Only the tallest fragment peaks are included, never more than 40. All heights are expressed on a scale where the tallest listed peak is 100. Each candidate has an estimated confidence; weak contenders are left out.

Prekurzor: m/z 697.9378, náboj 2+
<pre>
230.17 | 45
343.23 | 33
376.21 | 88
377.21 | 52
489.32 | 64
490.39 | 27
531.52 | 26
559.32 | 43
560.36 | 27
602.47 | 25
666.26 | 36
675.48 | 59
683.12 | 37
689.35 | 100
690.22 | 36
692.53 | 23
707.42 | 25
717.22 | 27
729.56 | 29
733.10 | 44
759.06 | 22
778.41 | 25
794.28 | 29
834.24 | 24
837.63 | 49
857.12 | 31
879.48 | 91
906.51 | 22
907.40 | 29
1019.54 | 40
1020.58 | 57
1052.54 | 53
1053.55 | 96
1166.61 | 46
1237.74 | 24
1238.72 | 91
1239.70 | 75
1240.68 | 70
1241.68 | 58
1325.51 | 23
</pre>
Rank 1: (+229.16)-LSEFSLLK(+229.16) (0.99)
Matched intensity: 22%; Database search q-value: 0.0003; Protein's organism: Homo sapiens; Observed mass: 1393.861 Da; Order taken from the database: S2-E3, F4-S5
Ion assignments:
343.23 b1
376.21 y1
489.32 y2
490.39 y2 isotope
559.32 b3
602.47 y3
906.51 b6
1019.54 b7
1052.54 y7

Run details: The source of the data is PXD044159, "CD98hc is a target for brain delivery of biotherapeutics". Organism of origin: Homo sapiens. The enzyme used for digestion was trypsin. Acquired on Orbitrap Fusion with CID. Low-resolution MS/MS; allow 0.5 m/z on fragment masses.